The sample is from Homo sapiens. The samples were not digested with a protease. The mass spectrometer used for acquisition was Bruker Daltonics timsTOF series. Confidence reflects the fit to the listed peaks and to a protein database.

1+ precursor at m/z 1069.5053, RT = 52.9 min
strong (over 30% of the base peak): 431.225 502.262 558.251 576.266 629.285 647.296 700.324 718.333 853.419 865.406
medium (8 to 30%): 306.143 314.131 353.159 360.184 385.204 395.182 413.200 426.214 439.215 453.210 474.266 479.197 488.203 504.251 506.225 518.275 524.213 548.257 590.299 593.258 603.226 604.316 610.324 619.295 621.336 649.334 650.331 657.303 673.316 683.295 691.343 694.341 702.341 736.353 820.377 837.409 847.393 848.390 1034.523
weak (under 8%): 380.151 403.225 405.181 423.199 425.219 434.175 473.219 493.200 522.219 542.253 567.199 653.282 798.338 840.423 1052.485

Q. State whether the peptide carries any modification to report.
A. Modifications to report: none.

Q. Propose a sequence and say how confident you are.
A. SEPVYAAFW [90%]

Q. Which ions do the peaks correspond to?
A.
y3 423.199
y5 657.303
y7 853.419
b3 314.131
b4 413.200
b5 576.266
b6 647.296
b7 718.333
b8 865.406
b4-H2O 395.182
b5-H2O 558.251
b6-H2O 629.285
b7-H2O 700.324
b8-H2O 847.393
a4 385.204
a6 619.295
a8 837.409
p-NH3 1052.485
int(YAA) 306.143
int(PVY) 360.184
int(PVYA) 431.225
int(YAAF) 453.210
int(PVYAA) 502.262
int(PVYAAF) 649.334

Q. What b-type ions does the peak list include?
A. b3, b4, b5, b6, b7 and b8.

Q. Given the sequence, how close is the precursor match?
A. Calculation gives m/z 1069.4989, hence an error of +6.0 ppm.